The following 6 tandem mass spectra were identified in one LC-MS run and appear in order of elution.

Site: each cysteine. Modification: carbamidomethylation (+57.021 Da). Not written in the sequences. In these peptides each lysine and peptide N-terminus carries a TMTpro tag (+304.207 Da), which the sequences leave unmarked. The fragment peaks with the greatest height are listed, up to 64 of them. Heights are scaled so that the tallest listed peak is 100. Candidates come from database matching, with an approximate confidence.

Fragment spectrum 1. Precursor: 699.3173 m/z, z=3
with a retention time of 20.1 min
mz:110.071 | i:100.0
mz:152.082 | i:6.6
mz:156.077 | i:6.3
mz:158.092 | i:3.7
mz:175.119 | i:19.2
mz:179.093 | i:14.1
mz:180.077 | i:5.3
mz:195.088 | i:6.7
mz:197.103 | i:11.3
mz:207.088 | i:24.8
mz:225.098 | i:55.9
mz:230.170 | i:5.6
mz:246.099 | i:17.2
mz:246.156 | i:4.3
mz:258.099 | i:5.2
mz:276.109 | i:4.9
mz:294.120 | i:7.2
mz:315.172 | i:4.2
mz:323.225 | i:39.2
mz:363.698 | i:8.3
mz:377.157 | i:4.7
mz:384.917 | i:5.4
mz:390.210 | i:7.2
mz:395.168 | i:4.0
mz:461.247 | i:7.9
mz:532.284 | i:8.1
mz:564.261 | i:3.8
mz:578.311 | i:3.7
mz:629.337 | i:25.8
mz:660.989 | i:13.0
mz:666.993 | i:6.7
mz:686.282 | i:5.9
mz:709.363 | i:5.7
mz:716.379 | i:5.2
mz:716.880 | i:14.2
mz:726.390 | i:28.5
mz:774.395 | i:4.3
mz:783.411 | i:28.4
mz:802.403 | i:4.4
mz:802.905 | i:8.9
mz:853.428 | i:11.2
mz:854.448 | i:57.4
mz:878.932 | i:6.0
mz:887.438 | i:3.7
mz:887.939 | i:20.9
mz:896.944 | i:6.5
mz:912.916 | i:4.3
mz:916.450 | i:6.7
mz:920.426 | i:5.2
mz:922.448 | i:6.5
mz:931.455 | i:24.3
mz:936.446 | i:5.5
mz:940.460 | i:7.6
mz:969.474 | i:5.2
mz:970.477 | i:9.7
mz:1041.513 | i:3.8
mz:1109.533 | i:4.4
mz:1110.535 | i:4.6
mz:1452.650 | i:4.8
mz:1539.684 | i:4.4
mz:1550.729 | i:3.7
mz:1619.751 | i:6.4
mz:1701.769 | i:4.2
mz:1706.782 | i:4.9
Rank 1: HSSTGDS(ph)ADAGPPAAGSAR (85%) or HS(ph)STGDSADAGPPAAGSAR (5%) or HSS(ph)TGDSADAGPPAAGSAR (5%)
Same sequence; the site is what is uncertain.
Modifications: phosphorylation on S7 | Formula: C75[13C]7H132N25[15N]2O35P | Monoisotopic mass: 2094.9292 Da | Mass error: +0.4 ppm | Bond coverage: 10 of 18 | Observed mass: 2094.930 Da
Interpreted peaks for the leading candidate: imm H 110.071, y(1)-NH3 158.092, y(1) 175.119, y(2) 246.156, y(7)(2+) 315.172, y(8)(2+) 363.698, y(4) 390.210, y(5) 461.247, y(6) 532.284, y(7) 629.337, y(8)-NH3 709.363, y(8) 726.390, y(9) 783.411, y(10) 854.448, y(11) 969.474, y(13)-H3PO4 1109.533, y(13)-H3PO4 iso1 1110.535

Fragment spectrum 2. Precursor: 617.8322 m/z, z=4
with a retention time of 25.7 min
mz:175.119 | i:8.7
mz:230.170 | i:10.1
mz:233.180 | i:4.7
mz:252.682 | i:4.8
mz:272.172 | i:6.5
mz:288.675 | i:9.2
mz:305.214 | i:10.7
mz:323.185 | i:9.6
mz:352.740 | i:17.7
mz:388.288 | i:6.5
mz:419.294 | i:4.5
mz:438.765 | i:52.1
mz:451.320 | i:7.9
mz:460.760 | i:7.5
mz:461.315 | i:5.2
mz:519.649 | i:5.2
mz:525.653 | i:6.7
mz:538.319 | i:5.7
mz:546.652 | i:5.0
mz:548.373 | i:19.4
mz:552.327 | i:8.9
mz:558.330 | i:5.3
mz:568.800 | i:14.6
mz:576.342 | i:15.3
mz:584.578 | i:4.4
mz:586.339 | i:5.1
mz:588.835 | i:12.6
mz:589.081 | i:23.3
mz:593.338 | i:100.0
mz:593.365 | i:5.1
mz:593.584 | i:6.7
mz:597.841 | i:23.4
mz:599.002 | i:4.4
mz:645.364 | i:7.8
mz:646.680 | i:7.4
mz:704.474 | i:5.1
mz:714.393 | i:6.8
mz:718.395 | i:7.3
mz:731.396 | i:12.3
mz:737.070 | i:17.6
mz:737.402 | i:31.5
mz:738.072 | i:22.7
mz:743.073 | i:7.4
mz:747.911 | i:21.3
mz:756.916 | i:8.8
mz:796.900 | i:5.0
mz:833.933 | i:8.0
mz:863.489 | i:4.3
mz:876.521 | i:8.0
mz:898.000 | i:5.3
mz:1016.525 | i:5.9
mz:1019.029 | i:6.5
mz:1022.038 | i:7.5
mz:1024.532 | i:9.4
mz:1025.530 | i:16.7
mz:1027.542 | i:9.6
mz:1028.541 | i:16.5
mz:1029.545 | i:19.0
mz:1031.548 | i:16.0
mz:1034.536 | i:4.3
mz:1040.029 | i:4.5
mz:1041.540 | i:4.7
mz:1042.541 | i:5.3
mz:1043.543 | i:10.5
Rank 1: RDS(ph)SGGTKDGDRPK (95%)
Modifications: phosphorylation on S3 | Formula: C81[13C]21H174N25[15N]6O36P | Monoisotopic mass: 2467.3002 Da | Mass error: -0.2 ppm | Bond coverage: 7 of 13 | Observed mass: 2467.300 Da
Interpreted peaks: b(2)(2+) 288.675, intact tag 305.214, b(3)-H3PO4(2+) 323.185, y(3)(2+) 352.740, y(5)(2+) 438.765, y(1) 451.320, b(1) 461.315, y(2) 548.373, b(2)-H2O 558.330, b(2) 576.342, precursor-H3PO4(4+) 593.338, precursor-H3PO4(4+) iso1 593.584, b(3)-H3PO4 645.364, y(3) 704.474, b(9)-H3PO4(2+) 747.911, b(9)(2+) 796.900, b(11)-H3PO4(2+) 833.933, y(11)(2+) 863.489, y(5) 876.521, y(12)-H3PO4(2+) 898.000

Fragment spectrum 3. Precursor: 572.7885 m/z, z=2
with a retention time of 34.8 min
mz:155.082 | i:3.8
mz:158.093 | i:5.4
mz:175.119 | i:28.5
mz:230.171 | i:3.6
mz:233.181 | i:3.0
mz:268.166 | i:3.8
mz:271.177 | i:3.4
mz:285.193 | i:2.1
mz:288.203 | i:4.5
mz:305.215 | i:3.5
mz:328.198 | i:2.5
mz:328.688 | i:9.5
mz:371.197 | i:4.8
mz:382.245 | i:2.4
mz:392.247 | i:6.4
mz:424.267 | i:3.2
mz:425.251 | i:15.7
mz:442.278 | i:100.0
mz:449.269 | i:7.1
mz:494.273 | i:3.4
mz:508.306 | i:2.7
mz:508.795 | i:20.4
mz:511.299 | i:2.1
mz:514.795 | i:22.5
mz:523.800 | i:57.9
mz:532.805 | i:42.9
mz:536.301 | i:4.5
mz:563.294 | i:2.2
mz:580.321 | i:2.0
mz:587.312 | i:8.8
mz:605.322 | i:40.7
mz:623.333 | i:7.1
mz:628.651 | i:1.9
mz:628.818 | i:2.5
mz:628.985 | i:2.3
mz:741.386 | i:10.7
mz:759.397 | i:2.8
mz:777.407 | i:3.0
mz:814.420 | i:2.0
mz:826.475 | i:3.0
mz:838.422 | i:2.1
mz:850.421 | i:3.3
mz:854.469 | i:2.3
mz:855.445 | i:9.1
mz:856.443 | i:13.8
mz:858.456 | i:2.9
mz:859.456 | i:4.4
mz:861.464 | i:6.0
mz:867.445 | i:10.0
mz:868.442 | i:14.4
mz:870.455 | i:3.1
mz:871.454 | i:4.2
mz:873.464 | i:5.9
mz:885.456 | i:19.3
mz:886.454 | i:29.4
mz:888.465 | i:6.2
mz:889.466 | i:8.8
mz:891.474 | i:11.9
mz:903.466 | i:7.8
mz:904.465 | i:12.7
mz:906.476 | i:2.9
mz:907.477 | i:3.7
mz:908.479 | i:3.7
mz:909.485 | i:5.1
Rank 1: SGSS(ph)PGLR (99%)
Modifications: phosphorylation on S4 | Formula: C38[13C]7H79N12[15N]2O18P | Monoisotopic mass: 1143.5610 Da | Mass error: +1.3 ppm | Bond coverage: 6 of 7 | Observed mass: 1143.562 Da
Interpreted peaks: PG internal 155.082, y(1)-NH3 158.093, y(1) 175.119, PGL internal 268.166, y(2)-NH3 271.177, y(2) 288.203, intact tag 305.215, y(3)-NH3 328.198, b(1) 392.247, y(4)-H2O 424.267, y(4)-NH3 425.251, y(4) 442.278, b(2) 449.269, a(3) 508.306, y(5)-H3PO4 511.299, precursor-H3PO4(2+) 523.800, b(3) 536.301, b(4)-H3PO4 605.322, b(6)-H3PO4 759.397

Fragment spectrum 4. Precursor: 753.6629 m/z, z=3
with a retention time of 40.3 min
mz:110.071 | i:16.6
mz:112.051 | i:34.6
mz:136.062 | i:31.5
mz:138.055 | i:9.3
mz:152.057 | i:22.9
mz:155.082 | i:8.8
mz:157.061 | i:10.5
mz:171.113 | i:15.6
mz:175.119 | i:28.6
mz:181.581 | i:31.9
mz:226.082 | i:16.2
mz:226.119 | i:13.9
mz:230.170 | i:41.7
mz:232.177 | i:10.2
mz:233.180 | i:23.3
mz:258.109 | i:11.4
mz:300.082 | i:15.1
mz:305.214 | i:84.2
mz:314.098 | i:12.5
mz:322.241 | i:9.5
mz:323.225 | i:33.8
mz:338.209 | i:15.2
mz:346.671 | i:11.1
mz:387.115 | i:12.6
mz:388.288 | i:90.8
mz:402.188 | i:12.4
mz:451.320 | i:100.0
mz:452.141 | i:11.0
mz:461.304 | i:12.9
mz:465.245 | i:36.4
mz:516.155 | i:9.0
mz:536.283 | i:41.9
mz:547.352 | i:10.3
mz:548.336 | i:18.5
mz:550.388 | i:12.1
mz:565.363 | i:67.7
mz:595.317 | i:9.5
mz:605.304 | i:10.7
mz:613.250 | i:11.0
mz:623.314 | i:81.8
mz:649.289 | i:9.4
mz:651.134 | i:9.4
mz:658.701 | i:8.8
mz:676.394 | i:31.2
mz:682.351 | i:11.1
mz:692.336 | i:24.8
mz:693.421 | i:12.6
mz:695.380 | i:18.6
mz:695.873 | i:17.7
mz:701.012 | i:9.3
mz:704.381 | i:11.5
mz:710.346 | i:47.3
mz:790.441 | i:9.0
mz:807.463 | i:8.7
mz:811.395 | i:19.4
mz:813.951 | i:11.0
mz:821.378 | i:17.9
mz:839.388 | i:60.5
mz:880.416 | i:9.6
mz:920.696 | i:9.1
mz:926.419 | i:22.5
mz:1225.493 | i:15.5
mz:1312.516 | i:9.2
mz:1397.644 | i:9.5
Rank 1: CASSESDS(ph)DENQNK (95%)
Modifications: phosphorylation on S8 | Formula: C73[13C]14H142N21[15N]4O40PS | Monoisotopic mass: 2257.9655 Da | Mass error: +0.6 ppm | Bond coverage: 10 of 13 | Observed mass: 2257.967 Da
Interpreted peaks: intact tag 305.214, y(1) 451.320, b(1) 465.245, b(2) 536.283, y(2)-H2O 547.352, y(2)-NH3 548.336, y(2) 565.363, a(3) 595.317, b(3)-H2O 605.304, b(3) 623.314, y(3)-NH3 676.394, a(4) 682.351, b(4)-H2O 692.336, y(3) 693.421, b(4) 710.346, y(4)-NH3 790.441, y(4) 807.463, a(5) 811.395, b(5)-H2O 821.378, b(5) 839.388, b(6) 926.419, b(9)-H3PO4 1225.493

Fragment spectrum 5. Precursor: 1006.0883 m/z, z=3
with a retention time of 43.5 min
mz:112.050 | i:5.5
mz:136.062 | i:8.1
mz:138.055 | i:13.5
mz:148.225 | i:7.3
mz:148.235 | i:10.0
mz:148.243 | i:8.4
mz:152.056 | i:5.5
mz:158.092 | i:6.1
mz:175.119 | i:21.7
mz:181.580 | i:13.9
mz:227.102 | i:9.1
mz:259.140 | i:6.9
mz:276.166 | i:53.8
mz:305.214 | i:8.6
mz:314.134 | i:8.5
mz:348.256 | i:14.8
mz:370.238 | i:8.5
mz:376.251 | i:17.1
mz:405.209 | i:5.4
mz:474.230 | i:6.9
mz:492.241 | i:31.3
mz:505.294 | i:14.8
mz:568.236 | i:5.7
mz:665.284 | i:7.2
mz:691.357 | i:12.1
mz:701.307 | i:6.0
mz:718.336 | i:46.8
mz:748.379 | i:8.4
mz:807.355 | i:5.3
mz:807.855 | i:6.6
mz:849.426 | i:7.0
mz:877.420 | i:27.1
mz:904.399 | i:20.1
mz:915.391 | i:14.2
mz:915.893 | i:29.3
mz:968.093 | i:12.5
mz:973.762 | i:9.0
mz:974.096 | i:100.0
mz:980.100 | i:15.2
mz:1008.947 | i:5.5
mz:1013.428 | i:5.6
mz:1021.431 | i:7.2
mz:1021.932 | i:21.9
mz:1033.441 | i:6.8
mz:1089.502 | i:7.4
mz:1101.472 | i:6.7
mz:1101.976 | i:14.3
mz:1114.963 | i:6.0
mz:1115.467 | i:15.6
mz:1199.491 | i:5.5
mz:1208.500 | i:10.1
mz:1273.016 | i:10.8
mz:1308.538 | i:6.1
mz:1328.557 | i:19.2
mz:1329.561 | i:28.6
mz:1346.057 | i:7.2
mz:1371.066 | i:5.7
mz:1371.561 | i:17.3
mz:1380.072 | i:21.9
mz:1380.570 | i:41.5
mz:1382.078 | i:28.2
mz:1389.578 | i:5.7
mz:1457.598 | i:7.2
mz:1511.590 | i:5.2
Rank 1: AEGEGEPDSEREPES(ph)EGEPESETR (98%)
Modifications: phosphorylation on S15 | Formula: C111[13C]7H184N31[15N]2O57P | Monoisotopic mass: 3015.2427 Da | Mass error: +0.1 ppm | Bond coverage: 13 of 23 | Observed mass: 3015.243 Da
Interpreted peaks: y(1)-NH3 158.092, y(1) 175.119, y(2)-NH3 259.140, y(2) 276.166, intact tag 305.214, PES internal 314.134, a(1) 348.256, b(1) 376.251, y(3) 405.209, y(4)-H2O 474.230, y(4) 492.241, b(2) 505.294, b(4) 691.357, y(6)-NH3 701.307, y(6) 718.336, b(5) 748.379, y(14)-H3PO4(2+) 807.355, y(14)-H3PO4(2+) iso1 807.855, a(6) 849.426, b(6) 877.420, y(8) 904.399, y(16)-H3PO4(2+) 915.391, y(16)-H3PO4(2+) iso1 915.893, y(18)-H3PO4(2+) 1021.431, y(9) 1033.441, b(8) 1089.502, y(12)-H3PO4 1328.557, y(12)-H3PO4 iso1 1329.561, y(13)-H3PO4 1457.598

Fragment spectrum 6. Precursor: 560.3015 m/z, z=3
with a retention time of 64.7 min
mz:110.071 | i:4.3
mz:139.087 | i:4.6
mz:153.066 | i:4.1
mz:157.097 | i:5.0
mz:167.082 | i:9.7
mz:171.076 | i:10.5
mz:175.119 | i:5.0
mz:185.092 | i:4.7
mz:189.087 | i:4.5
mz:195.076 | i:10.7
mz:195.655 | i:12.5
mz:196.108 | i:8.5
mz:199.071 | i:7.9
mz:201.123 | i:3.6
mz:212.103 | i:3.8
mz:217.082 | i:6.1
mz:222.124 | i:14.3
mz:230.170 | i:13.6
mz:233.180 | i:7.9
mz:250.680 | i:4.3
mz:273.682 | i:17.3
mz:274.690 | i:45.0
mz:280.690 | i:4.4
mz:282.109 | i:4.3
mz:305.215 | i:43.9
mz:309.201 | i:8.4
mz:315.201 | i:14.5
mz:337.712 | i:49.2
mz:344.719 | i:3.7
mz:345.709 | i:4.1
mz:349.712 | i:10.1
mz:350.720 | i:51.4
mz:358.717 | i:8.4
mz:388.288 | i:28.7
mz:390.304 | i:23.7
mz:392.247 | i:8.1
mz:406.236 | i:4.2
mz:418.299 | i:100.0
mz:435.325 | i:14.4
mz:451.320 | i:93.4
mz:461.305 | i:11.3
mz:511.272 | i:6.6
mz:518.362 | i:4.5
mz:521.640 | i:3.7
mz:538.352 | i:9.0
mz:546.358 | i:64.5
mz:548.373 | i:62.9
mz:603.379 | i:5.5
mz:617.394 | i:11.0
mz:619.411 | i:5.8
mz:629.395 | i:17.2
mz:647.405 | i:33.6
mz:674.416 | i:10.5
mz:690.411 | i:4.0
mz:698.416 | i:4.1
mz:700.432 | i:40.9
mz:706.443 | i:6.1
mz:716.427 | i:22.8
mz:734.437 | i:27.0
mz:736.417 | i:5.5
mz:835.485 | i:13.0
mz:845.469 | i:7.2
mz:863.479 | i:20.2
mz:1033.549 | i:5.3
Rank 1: IQTSETS(ph)PK (98%)
Modifications: phosphorylation on S7 | Formula: C57[13C]14H122N13[15N]4O26P | Monoisotopic mass: 1677.8836 Da | Mass error: -0.5 ppm | Bond coverage: 7 of 8 | Observed mass: 1677.883 Da
Interpreted peaks: TS-H2O internal 171.076, TS internal 189.087, SE-H2O internal 199.071, SE internal 217.082, y(2)(2+) 274.690, intact tag 305.215, y(3)-H3PO4(2+) 309.201, a(1) 390.304, b(1) 418.299, y(1) 451.320, a(2) 518.362, b(2) 546.358, y(2) 548.373, y(3)-H3PO4 617.394, a(3) 619.411, b(3)-H2O 629.395, b(3) 647.405, a(4) 706.443, b(4)-H2O 716.427, b(4) 734.437, a(5) 835.485, b(5)-H2O 845.469, b(5) 863.479, b(7)-H3PO4 1033.549

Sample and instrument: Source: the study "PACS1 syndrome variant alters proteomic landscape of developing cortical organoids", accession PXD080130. The sample comes from Homo sapiens. Organoids were sonicated and digested with trypsin on S-Traps, then labelled in five TMTpro 16-plexes with a pooled reference channel. Peptides were split for high-pH reverse-phase fractionation (8 fractions) and Fe-NTA phosphopeptide enrichment (5 fractions), then analysed on an Orbitrap Fusion Lumos. Recorded for this sample: material: cortical organoids. Proteins were proteolysed with trypsin. The instrument in this experiment was Orbitrap Fusion Lumos; ions were fragmented by HCD.